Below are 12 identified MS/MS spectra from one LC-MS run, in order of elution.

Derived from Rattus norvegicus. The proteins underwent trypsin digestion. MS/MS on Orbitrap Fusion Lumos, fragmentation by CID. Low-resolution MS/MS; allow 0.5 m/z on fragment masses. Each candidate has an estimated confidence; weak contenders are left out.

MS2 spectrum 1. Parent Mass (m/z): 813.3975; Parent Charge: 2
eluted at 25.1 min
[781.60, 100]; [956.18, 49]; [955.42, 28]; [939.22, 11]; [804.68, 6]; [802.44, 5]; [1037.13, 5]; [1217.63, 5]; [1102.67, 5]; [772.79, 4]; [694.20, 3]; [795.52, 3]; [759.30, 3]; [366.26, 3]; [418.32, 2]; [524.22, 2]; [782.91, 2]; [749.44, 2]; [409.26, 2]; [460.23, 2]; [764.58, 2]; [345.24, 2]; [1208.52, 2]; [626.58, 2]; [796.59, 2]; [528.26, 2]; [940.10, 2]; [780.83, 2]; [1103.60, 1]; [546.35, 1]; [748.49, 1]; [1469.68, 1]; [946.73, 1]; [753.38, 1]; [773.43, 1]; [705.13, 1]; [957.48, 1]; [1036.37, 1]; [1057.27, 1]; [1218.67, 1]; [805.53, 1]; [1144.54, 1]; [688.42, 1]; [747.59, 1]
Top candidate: (tmtpro)-IQANQQDDSM(ox)R
Conf.: highly likely
Fragment ions: b1 at 418.32, y4 at 524.22, b7 at 1102.67, b7 iso1 at 1103.60, b8 at 1217.63, b8 iso1 at 1218.67

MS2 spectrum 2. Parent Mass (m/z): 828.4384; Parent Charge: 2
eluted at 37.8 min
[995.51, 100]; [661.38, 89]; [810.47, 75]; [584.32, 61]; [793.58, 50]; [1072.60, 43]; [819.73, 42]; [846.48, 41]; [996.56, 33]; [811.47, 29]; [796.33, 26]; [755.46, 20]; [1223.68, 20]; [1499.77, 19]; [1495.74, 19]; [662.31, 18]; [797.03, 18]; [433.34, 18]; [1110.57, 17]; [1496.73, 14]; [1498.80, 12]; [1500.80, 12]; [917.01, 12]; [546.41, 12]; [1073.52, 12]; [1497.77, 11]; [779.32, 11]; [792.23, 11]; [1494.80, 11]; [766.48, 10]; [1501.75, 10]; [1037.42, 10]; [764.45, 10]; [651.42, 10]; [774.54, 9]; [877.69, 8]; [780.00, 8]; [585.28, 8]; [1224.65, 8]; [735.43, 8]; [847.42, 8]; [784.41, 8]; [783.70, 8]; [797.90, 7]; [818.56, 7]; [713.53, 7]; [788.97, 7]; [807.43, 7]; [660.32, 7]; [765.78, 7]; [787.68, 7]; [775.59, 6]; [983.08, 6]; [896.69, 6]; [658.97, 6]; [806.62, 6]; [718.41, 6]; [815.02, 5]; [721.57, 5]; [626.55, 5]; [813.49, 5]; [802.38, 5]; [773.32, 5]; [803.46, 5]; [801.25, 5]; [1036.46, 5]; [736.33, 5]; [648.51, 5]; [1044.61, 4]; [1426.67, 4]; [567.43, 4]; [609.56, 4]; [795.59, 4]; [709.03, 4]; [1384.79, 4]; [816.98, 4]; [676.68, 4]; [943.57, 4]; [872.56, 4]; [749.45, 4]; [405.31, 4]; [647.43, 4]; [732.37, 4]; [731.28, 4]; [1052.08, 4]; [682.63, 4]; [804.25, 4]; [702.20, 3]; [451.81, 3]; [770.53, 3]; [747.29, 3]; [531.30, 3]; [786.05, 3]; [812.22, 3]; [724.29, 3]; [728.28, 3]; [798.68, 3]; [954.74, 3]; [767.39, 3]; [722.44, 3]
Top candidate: (tmtpro)-QIDGQPEPSQPR
Conf.: almost certain
Fragment ions: a1 at 405.31, b1 at 433.34, b2 at 546.41, y5 at 584.32, y5 iso1 at 585.28, b3 at 661.38, b3 iso1 at 662.31, y6 at 713.53, b4 at 718.41, y7 at 810.47, y7 iso1 at 811.47, a5 at 818.56, prec-H2O²⁺ at 819.73, b5 at 846.48, b5 iso1 at 847.42, b6 at 943.57, y9 at 995.51, y9 iso1 at 996.56, a7 at 1044.61, b7 at 1072.60, b7 iso1 at 1073.52, y10 at 1110.57, y11 at 1223.68, y11 iso1 at 1224.65, b10 at 1384.79

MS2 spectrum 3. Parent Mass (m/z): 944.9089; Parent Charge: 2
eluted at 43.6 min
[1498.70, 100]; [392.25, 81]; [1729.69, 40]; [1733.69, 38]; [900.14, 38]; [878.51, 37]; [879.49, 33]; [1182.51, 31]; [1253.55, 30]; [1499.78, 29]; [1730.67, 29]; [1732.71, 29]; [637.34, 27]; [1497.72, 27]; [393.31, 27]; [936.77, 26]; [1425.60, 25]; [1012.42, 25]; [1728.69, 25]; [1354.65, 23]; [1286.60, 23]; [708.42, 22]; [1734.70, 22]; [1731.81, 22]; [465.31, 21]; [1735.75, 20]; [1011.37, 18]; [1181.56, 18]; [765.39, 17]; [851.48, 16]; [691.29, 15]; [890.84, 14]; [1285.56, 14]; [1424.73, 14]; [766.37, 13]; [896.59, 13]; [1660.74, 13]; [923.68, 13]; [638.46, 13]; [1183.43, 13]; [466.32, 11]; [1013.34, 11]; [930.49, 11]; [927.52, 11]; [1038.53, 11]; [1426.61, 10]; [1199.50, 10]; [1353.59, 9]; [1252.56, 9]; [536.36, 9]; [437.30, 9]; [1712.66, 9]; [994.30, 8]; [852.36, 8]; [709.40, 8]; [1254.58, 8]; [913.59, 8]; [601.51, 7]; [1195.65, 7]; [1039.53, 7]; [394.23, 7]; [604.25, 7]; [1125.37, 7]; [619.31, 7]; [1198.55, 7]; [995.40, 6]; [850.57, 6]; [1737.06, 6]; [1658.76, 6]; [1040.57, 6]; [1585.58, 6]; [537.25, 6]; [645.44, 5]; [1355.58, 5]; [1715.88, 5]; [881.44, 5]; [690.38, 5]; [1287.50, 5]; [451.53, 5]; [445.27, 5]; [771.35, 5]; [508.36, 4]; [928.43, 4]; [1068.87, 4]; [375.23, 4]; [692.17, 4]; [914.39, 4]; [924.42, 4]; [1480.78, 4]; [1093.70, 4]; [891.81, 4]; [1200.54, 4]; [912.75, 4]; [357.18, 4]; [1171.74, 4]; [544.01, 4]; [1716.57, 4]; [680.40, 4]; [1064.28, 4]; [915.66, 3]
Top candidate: (tmtpro)-C(cam)ATAGIC(cam)C(cam)SPDGC(cam)R
Conf.: almost certain
Fragment ions: y3-NH3 at 375.23, y3 at 392.25, y3 iso1 at 393.31, a1 at 437.30, b1 at 465.31, a2 at 508.36, b2 at 536.36, y5 at 604.25, b3-H2O at 619.31, b3 at 637.34, b3 iso1 at 638.46, a4 at 680.40, b4-H2O at 690.38, y6 at 691.29, y6 iso1 at 692.17, b4 at 708.42, b4 iso1 at 709.40, b5 at 765.39, a6 at 850.57, y7 at 851.48, y7 iso1 at 852.36, b6 at 878.51, y8 at 1011.37, b7 at 1038.53, b7 iso1 at 1039.53, y10 at 1181.56, b8 at 1198.55, y11 at 1252.56, b9 at 1285.56, y12 at 1353.59, a10 at 1354.65, y13 at 1424.73, b11 at 1497.72

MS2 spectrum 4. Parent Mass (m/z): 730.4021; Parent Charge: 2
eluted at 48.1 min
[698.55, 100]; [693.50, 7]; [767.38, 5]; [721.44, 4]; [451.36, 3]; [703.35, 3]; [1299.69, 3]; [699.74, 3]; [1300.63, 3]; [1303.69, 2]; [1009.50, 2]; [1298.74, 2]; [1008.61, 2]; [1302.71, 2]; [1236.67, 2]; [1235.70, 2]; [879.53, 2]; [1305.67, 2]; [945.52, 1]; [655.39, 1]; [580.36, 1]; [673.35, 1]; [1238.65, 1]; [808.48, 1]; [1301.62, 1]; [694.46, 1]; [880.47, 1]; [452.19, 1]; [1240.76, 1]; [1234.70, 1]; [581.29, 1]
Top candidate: (tmtpro)-M(ox)EADLEK(tmtpro)
Conf.: highly likely
Fragment ions: y1 at 451.36, y2 at 580.36, y3 at 693.50, y3 iso1 at 694.46, prec-H2O²⁺ at 721.44, b4 at 767.38, b6 at 1009.50

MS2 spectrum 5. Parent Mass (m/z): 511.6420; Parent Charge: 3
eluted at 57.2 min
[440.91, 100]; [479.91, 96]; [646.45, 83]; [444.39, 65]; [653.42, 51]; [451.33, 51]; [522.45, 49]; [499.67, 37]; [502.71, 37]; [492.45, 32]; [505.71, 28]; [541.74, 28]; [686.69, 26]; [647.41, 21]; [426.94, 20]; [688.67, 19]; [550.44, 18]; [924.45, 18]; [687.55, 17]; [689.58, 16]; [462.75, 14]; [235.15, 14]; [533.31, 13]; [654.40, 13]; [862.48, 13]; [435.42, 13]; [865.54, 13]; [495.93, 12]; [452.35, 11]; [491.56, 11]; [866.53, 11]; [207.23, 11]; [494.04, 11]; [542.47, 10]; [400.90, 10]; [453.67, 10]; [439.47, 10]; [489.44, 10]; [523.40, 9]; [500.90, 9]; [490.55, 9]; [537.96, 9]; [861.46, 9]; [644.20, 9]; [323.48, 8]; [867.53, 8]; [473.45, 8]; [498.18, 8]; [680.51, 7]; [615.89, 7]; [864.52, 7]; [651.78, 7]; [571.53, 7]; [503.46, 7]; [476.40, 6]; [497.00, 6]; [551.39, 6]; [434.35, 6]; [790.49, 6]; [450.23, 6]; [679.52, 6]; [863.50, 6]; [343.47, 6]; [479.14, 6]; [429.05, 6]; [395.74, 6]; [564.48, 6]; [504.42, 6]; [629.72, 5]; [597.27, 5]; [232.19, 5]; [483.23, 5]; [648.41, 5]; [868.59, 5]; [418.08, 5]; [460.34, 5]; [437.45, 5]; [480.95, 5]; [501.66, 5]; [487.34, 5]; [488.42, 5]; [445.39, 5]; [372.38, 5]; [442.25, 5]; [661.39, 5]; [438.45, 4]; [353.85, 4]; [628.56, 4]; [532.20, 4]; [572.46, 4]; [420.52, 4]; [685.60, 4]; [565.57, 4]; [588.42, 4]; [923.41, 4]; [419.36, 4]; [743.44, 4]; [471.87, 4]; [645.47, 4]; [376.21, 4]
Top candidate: (tmtpro)-EVIPHMAK(tmtpro)
Conf.: almost certain
Fragment ions: y4²⁺ at 395.74, b5²⁺ at 440.91, y5²⁺ at 444.39, y1 at 451.33, y1 iso1 at 452.35, prec-H2O³⁺ at 505.71, y2 at 522.45, y2 iso1 at 523.40, b2 at 533.31, y7²⁺ at 550.44, b3 at 646.45, b3 iso1 at 647.41, y3 at 653.42, y3 iso1 at 654.40, b4 at 743.44, y4 at 790.49, b5-H2O at 862.48, b5-H2O iso1 at 863.50

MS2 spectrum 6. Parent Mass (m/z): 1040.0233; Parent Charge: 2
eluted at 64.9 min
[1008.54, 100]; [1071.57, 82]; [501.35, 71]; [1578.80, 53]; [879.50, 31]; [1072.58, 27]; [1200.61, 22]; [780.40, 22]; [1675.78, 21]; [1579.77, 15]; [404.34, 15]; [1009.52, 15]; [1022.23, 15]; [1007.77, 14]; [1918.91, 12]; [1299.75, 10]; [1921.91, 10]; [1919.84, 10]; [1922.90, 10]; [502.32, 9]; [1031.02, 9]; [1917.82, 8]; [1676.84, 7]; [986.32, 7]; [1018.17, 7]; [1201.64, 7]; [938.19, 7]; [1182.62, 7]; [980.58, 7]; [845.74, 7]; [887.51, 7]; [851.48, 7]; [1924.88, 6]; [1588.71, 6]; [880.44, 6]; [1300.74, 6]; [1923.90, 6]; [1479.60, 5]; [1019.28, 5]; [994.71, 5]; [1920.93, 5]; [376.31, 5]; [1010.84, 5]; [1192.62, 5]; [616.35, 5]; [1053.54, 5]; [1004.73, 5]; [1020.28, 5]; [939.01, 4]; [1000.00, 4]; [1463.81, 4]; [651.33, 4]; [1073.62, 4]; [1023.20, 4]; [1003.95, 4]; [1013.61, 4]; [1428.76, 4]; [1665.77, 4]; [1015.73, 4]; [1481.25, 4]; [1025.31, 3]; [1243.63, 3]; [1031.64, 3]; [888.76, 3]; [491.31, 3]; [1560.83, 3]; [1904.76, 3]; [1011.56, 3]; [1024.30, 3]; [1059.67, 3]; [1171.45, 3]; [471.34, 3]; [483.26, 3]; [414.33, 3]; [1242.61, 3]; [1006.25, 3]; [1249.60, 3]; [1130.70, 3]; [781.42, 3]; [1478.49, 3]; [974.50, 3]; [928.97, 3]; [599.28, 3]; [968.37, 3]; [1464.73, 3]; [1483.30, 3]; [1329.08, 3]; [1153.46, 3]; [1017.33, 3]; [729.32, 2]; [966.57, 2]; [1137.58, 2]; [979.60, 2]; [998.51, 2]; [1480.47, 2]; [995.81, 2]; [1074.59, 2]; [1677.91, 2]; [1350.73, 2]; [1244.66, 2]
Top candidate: (tmtpro)-VSC(cam)EVEPSGTIDSPAAR
Conf.: almost certain
Fragment ions: a1 at 376.31, b1 at 404.34, y4 at 414.33, y5-H2O at 483.26, b2 at 491.31, y5 at 501.35, y5 iso1 at 502.32, y6-NH3 at 599.28, y6 at 616.35, b3 at 651.33, y7 at 729.32, b4 at 780.40, b4 iso1 at 781.42, a5 at 851.48, b5 at 879.50, b5 iso1 at 880.44, y9 at 887.51, y10 at 974.50, a6 at 980.58, b6 at 1008.54, b6 iso1 at 1009.52, prec-H2O²⁺ at 1031.02, y11-H2O at 1053.54, y11 at 1071.57, y11 iso1 at 1072.58, y12-H2O at 1182.62, b8 at 1192.62, y12 at 1200.61, y12 iso1 at 1201.64, b9 at 1249.60, y13 at 1299.75, y13 iso1 at 1300.74, b10 at 1350.73, y14 at 1428.76, b11 at 1463.81, b11 iso1 at 1464.73, b12-H2O at 1560.83, b12 at 1578.80, b12 iso1 at 1579.77, y15 at 1588.71, b13 at 1665.77, y16 at 1675.78, y16 iso1 at 1676.84

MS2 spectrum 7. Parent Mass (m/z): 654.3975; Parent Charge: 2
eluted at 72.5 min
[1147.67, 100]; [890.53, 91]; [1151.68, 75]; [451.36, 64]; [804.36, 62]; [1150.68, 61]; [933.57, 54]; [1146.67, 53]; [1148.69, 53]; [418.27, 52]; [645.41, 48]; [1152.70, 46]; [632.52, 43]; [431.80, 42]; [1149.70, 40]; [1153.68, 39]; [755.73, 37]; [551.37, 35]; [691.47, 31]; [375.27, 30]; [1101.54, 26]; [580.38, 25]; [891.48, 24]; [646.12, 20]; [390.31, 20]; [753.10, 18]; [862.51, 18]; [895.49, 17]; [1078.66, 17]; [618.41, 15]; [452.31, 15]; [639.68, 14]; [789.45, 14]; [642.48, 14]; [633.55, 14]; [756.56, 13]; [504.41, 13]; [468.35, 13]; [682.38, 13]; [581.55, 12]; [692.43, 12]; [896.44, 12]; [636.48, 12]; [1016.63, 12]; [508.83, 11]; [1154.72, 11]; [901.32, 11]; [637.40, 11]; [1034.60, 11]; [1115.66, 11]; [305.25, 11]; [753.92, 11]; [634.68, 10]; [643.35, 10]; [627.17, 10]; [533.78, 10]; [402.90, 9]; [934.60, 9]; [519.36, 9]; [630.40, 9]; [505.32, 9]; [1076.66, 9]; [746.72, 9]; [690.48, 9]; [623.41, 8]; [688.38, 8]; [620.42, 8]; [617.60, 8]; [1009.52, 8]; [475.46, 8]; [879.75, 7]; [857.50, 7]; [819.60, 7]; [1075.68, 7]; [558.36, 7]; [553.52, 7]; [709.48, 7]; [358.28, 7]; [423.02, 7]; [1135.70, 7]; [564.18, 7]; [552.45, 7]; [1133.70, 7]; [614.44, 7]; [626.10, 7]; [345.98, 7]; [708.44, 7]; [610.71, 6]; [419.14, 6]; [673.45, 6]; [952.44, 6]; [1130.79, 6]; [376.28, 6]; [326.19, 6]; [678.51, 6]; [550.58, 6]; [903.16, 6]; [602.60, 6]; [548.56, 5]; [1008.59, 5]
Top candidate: (tmtpro)-ITTAIETVR
Conf.: almost certain
Fragment ions: y3-NH3 at 358.28, y3 at 375.27, y3 iso1 at 376.28, a1 at 390.31, b1 at 418.27, b1 iso1 at 419.14, y4 at 504.41, b2 at 519.36, b3 at 620.42, prec-H2O²⁺ at 645.41, b4-H2O at 673.45, y6 at 688.38, b4 at 691.47, b4 iso1 at 692.43, y7 at 789.45, y8 at 890.53, y8 iso1 at 891.48, b6 at 933.57, b6 iso1 at 934.60, b7-H2O at 1016.63, b7 at 1034.60, b8-H2O at 1115.66, b8 at 1133.70

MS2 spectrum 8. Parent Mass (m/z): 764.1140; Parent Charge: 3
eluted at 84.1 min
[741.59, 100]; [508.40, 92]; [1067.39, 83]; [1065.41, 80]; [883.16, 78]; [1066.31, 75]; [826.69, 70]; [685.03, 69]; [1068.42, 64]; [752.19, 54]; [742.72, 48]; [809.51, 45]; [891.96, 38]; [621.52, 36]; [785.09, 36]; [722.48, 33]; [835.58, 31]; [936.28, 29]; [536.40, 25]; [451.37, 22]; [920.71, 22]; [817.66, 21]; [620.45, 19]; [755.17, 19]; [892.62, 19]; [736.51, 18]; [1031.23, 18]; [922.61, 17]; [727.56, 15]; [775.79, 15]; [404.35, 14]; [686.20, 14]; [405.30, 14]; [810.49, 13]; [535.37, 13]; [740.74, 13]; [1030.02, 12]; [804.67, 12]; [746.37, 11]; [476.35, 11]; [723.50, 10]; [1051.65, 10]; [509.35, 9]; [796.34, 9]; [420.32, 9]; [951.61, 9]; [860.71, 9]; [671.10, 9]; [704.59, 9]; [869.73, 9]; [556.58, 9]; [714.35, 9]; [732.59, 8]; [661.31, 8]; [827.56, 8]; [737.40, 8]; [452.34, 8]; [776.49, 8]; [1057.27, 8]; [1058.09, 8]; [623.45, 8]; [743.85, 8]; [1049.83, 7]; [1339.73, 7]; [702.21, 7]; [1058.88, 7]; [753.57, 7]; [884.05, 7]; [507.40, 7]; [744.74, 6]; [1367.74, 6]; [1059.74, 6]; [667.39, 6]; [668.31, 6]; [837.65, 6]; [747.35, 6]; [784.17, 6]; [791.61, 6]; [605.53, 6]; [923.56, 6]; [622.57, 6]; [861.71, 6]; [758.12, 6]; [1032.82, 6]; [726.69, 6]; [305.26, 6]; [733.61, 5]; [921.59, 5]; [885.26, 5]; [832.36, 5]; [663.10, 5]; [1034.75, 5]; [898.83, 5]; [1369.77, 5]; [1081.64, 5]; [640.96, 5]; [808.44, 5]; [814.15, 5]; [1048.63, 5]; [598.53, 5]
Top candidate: (tmtpro)-DK(tmtpro)VC(cam)QELSTLGK(tmtpro)
Conf.: almost certain
Fragment ions: b1 at 420.32, y1 at 451.37, y1 iso1 at 452.34, b3²⁺ at 476.35, y2 at 508.40, y2 iso1 at 509.35, b4²⁺ at 556.58, b5²⁺ at 620.45, y3 at 621.52, y3 iso1 at 622.57, b6²⁺ at 685.03, y4-H2O at 704.59, y4 at 722.48, y4 iso1 at 723.50, b7-H2O²⁺ at 732.59, b7²⁺ at 741.59, b8²⁺ at 785.09, y5-H2O at 791.61, y5 at 809.51, y5 iso1 at 810.49, b9-H2O²⁺ at 826.69, b9²⁺ at 835.58, b10-H2O²⁺ at 883.16, b10²⁺ at 891.96, b11²⁺ at 920.71, y6 at 922.61, y11²⁺ at 936.28, b3 at 951.61, y7 at 1051.65, y9 at 1339.73

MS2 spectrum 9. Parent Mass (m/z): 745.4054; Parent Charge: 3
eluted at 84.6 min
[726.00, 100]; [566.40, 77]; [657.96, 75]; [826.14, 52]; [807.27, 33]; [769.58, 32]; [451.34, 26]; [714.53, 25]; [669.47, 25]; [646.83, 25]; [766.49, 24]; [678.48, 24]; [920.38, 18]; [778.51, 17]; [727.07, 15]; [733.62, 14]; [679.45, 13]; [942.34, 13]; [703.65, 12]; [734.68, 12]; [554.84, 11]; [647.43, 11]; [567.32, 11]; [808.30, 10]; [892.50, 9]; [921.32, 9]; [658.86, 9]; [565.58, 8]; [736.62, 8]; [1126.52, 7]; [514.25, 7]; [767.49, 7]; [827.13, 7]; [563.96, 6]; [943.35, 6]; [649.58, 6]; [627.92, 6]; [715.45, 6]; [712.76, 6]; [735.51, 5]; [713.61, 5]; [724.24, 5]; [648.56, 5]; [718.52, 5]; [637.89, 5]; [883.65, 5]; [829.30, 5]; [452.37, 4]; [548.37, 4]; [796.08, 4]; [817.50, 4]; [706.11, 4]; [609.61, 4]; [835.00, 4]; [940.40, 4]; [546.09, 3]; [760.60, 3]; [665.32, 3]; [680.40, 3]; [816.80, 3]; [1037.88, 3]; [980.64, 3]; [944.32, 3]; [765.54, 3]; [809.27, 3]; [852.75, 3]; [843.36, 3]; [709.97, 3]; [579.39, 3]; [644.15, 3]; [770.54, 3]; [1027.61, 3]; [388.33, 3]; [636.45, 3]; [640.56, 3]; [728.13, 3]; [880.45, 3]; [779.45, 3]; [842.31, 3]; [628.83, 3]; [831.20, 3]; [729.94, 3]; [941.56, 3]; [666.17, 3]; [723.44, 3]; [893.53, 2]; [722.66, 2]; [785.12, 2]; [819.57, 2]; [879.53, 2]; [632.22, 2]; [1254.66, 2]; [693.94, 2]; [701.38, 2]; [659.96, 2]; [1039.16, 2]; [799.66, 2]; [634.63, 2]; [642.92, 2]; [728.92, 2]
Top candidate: (tmtpro)-GMTASQM(ox)VQTLSLDK(tmtpro)
Conf.: almost certain
Fragment ions: y1 at 451.34, y1 iso1 at 452.37, y7²⁺ or b8-H2O²⁺ at 554.84, y2 at 566.40, y2 iso1 at 567.32, b4-H2O at 647.43, b4-H2O iso1 at 648.56, b4 at 665.32, b11-H2O²⁺ at 726.00, y4 at 766.49, y4 iso1 at 767.49, b12-H2O²⁺ at 769.58, b12²⁺ at 778.51, b13-H2O²⁺ at 826.14, y5 at 879.53, b6 at 880.45, b14²⁺ at 892.50, y6 at 980.64, b7 at 1027.61, b8 at 1126.52, b9 at 1254.66

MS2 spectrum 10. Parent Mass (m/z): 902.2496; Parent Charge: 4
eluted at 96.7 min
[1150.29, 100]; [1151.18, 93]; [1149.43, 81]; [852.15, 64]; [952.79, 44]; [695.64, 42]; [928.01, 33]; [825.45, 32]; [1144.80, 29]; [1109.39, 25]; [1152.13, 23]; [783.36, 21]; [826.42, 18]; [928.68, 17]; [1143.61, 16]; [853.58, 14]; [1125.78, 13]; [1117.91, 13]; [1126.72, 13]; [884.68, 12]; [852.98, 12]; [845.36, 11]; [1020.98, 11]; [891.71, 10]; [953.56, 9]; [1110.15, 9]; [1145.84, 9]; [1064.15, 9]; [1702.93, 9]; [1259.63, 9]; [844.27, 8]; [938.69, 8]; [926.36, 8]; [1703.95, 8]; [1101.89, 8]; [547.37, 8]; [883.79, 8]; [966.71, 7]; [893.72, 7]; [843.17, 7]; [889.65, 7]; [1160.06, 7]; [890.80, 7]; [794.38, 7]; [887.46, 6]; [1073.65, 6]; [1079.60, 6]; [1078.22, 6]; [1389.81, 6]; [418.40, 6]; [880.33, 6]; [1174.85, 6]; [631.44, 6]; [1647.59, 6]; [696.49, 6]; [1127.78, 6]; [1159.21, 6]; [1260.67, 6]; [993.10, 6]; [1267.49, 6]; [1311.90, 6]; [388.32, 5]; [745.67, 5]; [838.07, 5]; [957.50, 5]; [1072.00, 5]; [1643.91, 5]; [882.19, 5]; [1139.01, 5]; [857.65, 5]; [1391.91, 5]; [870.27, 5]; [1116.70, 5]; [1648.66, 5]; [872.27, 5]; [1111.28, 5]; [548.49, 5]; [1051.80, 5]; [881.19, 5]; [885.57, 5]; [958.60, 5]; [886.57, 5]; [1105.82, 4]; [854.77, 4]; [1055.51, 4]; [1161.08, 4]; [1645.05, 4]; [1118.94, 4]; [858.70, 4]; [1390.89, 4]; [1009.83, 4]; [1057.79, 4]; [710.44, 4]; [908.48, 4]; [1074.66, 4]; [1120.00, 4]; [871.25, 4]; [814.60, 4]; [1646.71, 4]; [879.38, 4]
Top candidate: (tmtpro)-IEYDTFGELK(tmtpro)VPTDK(tmtpro)YYGAQTVR
Conf.: almost certain
Fragment ions: b1 at 418.40, b2 at 547.37, y6 at 631.44, y9²⁺ at 695.64, b3 at 710.44, y15³⁺ at 783.36, y7 at 794.38, b4 at 825.45, b4 iso1 at 826.42, y17³⁺ at 845.36, y12²⁺ at 852.15, b5-H2O at 908.48, b5 at 926.36, y19³⁺ at 928.01, b11²⁺ at 952.79, y8 at 957.50, y21³⁺ at 1020.98, b13²⁺ at 1051.80, b6-H2O at 1055.51, b6 at 1073.65, b6 iso1 at 1074.66, b14²⁺ at 1109.39, y14²⁺ at 1117.91, b22³⁺ at 1144.80, b8 at 1259.63, b8 iso1 at 1260.67, y9 at 1389.81, y9 iso1 at 1390.89, y12 at 1702.93, y12 iso1 at 1703.95

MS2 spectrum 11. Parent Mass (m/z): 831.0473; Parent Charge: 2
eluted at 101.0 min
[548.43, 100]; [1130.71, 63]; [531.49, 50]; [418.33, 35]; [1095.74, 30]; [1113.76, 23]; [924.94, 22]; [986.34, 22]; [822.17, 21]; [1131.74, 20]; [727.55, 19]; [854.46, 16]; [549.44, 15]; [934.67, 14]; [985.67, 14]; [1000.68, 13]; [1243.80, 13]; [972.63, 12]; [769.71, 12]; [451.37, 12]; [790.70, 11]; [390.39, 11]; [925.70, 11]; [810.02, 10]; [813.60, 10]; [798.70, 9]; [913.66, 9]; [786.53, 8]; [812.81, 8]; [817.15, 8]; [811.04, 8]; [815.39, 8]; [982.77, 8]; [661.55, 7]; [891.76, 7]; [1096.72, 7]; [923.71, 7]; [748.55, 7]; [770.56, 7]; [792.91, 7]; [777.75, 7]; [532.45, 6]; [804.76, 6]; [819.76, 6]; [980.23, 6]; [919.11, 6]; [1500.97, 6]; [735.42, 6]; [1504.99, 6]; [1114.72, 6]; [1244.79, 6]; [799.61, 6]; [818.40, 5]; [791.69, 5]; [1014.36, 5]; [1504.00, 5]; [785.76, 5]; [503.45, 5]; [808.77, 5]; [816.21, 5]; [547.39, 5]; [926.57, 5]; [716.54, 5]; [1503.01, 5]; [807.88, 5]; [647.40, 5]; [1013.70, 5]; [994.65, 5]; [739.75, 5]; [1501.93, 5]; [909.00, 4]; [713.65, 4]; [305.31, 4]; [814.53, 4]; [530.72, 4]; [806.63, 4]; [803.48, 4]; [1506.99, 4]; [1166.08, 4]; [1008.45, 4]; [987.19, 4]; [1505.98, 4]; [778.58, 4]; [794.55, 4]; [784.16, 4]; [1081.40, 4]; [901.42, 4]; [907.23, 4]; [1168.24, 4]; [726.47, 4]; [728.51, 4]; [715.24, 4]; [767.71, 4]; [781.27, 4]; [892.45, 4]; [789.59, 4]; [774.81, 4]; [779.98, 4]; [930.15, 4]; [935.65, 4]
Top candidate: (tmtpro)-LLPVVSSLPK(tmtpro)
Conf.: almost certain
Fragment ions: a1 at 390.39, b1 at 418.33, y1 at 451.37, a2 at 503.45, b2 at 531.49, b2 iso1 at 532.45, y2 at 548.43, y2 iso1 at 549.44, y3 at 661.55, b4 at 727.55, b4 iso1 at 728.51, y4 at 748.55, prec-H2O²⁺ at 822.17, b6 at 913.66, y6 at 934.67, y6 iso1 at 935.65, b7-H2O at 982.77, b7 at 1000.68, b8-H2O at 1095.74, b8-H2O iso1 at 1096.72, b8 at 1113.76, b8 iso1 at 1114.72, y8 at 1130.71, y8 iso1 at 1131.74, y9 at 1243.80, y9 iso1 at 1244.79

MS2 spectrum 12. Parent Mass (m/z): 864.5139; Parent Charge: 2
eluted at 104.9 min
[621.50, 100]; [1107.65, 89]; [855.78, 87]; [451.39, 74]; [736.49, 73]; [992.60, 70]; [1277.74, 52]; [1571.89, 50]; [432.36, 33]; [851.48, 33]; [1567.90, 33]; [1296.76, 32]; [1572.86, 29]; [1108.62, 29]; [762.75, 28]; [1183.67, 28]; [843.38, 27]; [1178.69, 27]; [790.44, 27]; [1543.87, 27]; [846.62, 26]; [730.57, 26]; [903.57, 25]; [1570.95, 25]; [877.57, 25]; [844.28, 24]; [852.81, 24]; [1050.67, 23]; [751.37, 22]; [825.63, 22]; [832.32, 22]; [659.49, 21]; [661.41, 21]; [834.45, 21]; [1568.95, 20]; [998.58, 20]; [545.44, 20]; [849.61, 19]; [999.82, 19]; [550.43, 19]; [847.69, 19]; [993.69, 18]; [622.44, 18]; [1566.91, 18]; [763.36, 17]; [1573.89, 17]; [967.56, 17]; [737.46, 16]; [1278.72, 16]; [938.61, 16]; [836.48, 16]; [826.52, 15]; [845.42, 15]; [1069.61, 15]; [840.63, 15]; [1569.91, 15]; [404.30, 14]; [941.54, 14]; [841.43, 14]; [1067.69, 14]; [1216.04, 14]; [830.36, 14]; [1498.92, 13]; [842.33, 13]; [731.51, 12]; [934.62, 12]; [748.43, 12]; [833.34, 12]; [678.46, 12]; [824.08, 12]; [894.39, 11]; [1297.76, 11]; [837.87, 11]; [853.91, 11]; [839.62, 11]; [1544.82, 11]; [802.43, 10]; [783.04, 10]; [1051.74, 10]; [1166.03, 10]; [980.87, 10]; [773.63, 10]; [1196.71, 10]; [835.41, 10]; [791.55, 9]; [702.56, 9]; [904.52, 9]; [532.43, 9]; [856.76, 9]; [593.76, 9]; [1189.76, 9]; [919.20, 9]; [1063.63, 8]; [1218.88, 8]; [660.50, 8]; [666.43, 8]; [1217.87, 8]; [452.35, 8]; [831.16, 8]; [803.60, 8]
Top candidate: (tmtpro)-NLEELFQVK(tmtpro)
Conf.: almost certain
Fragment ions: y1 at 451.39, y1 iso1 at 452.35, b2 at 532.43, y2 at 550.43, b3 at 661.41, y3 at 678.46, b4 at 790.44, b4 iso1 at 791.55, y4 at 825.63, prec-H2O²⁺ at 855.78, b5 at 903.57, b5 iso1 at 904.52, y5 at 938.61, b6 at 1050.67, b6 iso1 at 1051.74, y6 at 1067.69, b7 at 1178.69, y7 at 1196.71, b8 at 1277.74, b8 iso1 at 1278.72